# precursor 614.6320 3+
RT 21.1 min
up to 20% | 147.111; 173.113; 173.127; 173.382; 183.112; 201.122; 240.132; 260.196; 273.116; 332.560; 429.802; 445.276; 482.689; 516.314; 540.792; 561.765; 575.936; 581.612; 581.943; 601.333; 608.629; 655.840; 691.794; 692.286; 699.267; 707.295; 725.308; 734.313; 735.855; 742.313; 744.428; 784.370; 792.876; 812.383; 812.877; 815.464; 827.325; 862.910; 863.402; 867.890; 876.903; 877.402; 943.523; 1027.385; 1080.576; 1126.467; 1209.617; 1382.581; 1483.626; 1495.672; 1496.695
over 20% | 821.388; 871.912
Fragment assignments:
147.111: y1
260.196: y2
445.276: y4
516.314: y5
744.428: y7
815.464: y8
943.523: y9
1080.576: y10
540.792: y10^2
1209.617: y11
655.840: y12^2
735.855: y13^2
792.876: y14^2
821.388: y15^2
871.912: y16^2
581.612: y16^3
201.122: b2
784.370: y14-NH3^2
812.383: y15-H2O^2
812.877: y15-NH3^2
862.910: y16-H2O^2
863.402: y16-NH3^2
183.112: b2-H2O
240.132: b3-H2O
173.127: a2
608.629: parent-H2O^3
581.943: y16^3 M+1
Likeliest peptide: VTGNC[Carbamidomethyl]TQ[Deamidated]HQAEVANAIK [almost certain]
Chemical formula: C75H124N24O28S
Cleavages seen: 14 of 16
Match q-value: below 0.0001
Taxon: Ferrimicrobium acidiphilum

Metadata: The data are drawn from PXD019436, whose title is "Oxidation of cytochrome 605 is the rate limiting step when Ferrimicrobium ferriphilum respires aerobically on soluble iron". The sample was obtained from Ferrimicrobium acidiphilum DSM 19497. Conditions of this sample: strain: DSM 19497; material: cells. The proteins were cleaved with trypsin. Note that the data were acquired on Orbitrap Fusion with HCD fragmentation.